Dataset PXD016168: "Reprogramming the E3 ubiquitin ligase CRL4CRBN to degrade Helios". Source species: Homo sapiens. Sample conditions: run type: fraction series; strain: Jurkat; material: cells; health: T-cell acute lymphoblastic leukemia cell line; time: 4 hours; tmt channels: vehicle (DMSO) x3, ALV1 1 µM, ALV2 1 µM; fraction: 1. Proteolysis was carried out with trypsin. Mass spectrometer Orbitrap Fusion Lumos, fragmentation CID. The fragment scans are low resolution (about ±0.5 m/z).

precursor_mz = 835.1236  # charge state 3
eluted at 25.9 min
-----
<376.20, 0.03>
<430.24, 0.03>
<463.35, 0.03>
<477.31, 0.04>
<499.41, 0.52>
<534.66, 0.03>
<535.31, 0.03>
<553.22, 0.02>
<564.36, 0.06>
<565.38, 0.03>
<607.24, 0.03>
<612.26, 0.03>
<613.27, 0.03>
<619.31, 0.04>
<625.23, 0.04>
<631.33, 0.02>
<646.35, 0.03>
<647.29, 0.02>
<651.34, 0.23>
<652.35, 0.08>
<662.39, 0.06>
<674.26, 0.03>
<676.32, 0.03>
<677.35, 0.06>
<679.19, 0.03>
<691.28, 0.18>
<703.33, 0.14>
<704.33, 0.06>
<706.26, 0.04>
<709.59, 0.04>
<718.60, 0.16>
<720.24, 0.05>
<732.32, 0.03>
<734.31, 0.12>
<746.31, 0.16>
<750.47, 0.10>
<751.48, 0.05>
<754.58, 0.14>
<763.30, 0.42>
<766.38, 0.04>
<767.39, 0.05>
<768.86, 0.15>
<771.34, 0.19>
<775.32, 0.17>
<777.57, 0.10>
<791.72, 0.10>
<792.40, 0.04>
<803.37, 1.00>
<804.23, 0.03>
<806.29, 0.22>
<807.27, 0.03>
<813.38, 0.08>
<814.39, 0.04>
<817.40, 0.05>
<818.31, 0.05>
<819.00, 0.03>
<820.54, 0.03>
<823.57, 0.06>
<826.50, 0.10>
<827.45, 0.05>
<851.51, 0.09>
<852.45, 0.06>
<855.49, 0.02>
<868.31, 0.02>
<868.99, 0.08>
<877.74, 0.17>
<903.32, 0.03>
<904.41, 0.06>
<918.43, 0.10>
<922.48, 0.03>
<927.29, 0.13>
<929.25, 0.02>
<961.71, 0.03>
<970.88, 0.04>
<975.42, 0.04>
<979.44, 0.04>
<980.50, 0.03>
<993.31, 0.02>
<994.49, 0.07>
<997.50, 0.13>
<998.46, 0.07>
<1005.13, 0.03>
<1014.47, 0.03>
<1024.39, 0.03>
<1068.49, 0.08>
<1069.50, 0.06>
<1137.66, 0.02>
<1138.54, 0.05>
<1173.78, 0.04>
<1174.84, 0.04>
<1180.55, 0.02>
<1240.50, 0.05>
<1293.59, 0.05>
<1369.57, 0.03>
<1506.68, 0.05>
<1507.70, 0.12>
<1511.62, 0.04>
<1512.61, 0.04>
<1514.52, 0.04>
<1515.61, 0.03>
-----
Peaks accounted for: y1 +K(tmt) = 376.20, y2 +T = 477.31, y4 +SS = 651.34, y5 +V = 750.47, y6 +T = 851.51, y7 +A = 922.48, y10 +SNG = 1180.55, y13++ +PGT = 718.60, b8 = 997.50, b8++ = 499.41, b9 +A = 1068.49, b12++ +PGT = 662.39, b14++ +SN = 763.30, b15++ +G = 791.72, b17++ +AT = 877.74, b18++ +V = 927.29, y4 isotope = 652.35, y5 isotope = 751.48, y6 isotope = 852.45, b8 isotope = 998.46, b9 isotope = 1069.50
Sequence: (tmt)-RPVSGVGDAPGTSNGATVSSTK(tmt) [near certain, 99%]
Modifications: a TMT 6/10/11-plex tag on the N-terminus and a TMT 6/10/11-plex tag on K22
Elemental formula: C99[13C]8H181N29[15N]2O37
Monoisotopic mass: 2502.3444 Da
Error: +1.8 ppm
Intensity explained: 33%
Bond coverage: 10 of 21
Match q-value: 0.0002
Organism: Homo sapiens